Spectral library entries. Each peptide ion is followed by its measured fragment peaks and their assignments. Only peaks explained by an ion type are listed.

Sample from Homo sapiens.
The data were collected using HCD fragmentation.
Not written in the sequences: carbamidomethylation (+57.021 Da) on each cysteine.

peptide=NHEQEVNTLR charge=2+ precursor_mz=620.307
175.119 = 12 (y1); 224.113 = 6 (a2); 235.082 = 57 (b2-NH3); 252.109 = 96 (b2); 363.141 = 9 (b3-H2O)
364.129 = 8 (b3-NH3); 381.151 = 36 (b3); 492.181 = 6 (b4-NH3); 503.293 = 22 (y4); 602.362 = 19 (y5)
611.301 = 11 (precursor-H2O++); 611.796 = 66 (precursor-NH3++); 731.404 = 21 (y6); 737.315 = 6 (b6); 859.467 = 63 (y7)
970.495 = 9 (y8-H2O); 988.505 = 100 (y8)
Probability correct: 0.99

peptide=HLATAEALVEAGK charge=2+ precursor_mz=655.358
110.072 = 50 (immonium H); 129.103 = 31 (y1-H2O); 130.087 = 10 (y1-NH3); 147.113 = 15 (y1); 204.135 = 15 (y2)
223.156 = 67 (a2); 251.151 = 100 (b2); 258.145 = 8 (y3-NH3); 275.172 = 24 (y3); 304.177 = 35 (b3-H2O)
386.200 = 10 (y4-H2O); 404.213 = 13 (y4); 503.283 = 14 (y5); 616.367 = 7 (y6); 687.409 = 8 (y7)
694.353 = 16 (b7); 807.437 = 14 (b8); 816.451 = 7 (y8); 887.485 = 9 (y9); 988.534 = 13 (y10)
1059.570 = 47 (y11); 1172.652 = 8 (y12)
Probability correct: 0.90